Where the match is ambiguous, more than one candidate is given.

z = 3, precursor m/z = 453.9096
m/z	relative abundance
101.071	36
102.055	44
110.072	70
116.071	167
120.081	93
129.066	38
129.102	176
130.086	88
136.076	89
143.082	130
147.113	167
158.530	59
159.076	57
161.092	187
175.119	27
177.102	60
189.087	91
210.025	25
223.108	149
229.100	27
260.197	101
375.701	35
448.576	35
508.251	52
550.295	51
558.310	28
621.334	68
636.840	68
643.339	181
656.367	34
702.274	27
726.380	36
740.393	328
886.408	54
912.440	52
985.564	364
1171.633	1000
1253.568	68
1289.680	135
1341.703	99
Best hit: STGEPTREIELK (probable)
Modifications: none
Formula: C57H98N16O22
Calculated mass: 1358.7042 Da
Matched intensity: 52%
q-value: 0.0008
Protein match: Testis-expressed protein 2 (TEX2, Q8IWB9)
Position in protein: 372-383
Measured neutral mass: 1358.707 Da
Marked peaks: imm. E 102.055, y1-H2O 129.102, y1-NH3 130.086, y1 147.113, int. TG 159.076, a2 161.092, b2 189.087, y2 260.197, y11++ 636.840, int. PTREIE 726.380, y8 985.564, y10 1171.633

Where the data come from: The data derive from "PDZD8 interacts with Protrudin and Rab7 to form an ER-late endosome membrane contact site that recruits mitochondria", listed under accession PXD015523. The analysed material came from Homo sapiens. The sample: strain: HCT116; material: cells; treatment: DSP crosslinking; extract: immunoprecipitation, on-bead tryptic digest. The peptides result from digestion with trypsin. For these measurements the instrument was Q Exactive Plus. Multiply charged fragments may be listed at their singly charged m/z, since the data were charge-deconvoluted.